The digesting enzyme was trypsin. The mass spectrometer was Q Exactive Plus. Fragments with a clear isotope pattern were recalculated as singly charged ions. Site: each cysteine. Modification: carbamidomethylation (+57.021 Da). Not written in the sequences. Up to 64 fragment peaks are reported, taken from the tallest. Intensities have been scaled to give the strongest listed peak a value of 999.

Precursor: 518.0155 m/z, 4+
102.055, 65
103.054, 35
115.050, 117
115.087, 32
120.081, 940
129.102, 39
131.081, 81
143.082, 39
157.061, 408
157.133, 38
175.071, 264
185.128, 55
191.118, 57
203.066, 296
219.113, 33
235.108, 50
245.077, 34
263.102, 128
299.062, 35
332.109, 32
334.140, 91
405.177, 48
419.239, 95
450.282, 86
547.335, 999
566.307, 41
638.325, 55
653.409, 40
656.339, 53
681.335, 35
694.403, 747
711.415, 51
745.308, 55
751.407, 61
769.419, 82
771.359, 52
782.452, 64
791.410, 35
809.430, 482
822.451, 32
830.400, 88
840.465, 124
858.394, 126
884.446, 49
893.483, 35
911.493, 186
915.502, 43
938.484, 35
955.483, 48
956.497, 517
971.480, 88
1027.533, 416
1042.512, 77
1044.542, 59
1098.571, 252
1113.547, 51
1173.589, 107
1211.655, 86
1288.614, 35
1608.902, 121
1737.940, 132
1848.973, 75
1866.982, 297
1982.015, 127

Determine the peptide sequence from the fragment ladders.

Given a precursor m/z of 518.0155 and a charge of 4+, the neutral mass equals 2068.033 Da.

With water plus a proton (19.018) as the starting point, the y ladder from the C-terminus reads:
y? 450.282: +431.264 = a gap of unknown composition
y? 547.335: +97.053 = P
y? 694.403: +147.068 = F
y? 809.430: +115.027 = D
y? 956.497: +147.067 = F
y? 1027.533: +71.036 = A
y? 1098.571: +71.038 = A
y? 1211.655: +113.084 = L/I
y? 1608.902: +397.247 = a gap of unknown composition
y? 1737.940: +129.038 = E
y? 1866.982: +129.042 = E
y? 1982.015: +115.033 = D
Gap from the last y ion to MH+: 87.03 = S

The b series goes from the N-terminus, and its starting value is a proton (1.007):
b2 203.066: +202.059 = maybe A + M, or D + S; order not shown
b3 332.109: +129.043 = E
b? 745.308: +413.199 = a gap of unknown composition
b? 858.394: +113.086 = L/I
b? 971.480: +113.086 = L/I
b? 1042.512: +71.032 = A
b? 1113.547: +71.035 = A

Between the cleavages of b 745.308 and y 1608.902, by the precursor mass: 284.16 = maybe Q + R; order not shown

Reading, N- to C-terminus: SDEE[284.16 Da]LLAAFDFP[431.264 Da] (unresolved stretches are given as masses). Any L could be I.

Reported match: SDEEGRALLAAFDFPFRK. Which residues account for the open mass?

284.16: GRA, 284.160 by calculation
431.264: FRK, 431.264 by calculation
Peptide mass: 2068.038 Da (calculated).

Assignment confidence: 99%
Peak identities: 547.335 [y4] | 120.081 [imm. F] | 694.403 [y5] | 956.497 [y7] | 809.430 [y6] | 1027.533 [y8] | 1866.982 [y16] | 203.066 [b2] | 175.071 [a2] | 1098.571 [y9] | 1737.940 [y15] | 263.102 [FD internal] | 1982.015 [y17] | 858.394 [b8] | 1608.902 [y14] | 334.140 [AFD internal] | 830.400 [a8] | 971.480 [b9] | 1211.655 [y10] | 450.282 [y3] | 1042.512 [b10] | 1848.973 [y16-18] | 102.055 [imm. E] | 191.118 [AF-28 internal] | 745.308 [b7] | 185.128 [AL internal] | 1113.547 [b11] | 235.108 [FD-28 internal] | 405.177 [AAFD internal] | 129.102 [y1-18] | 143.082 [AA internal] | 157.133 [AL-28 internal] | 938.484 [y7-18] | 245.077 [DE internal] | 219.113 [AF internal] | 332.109 [b3] | 115.087 [AA-28 internal]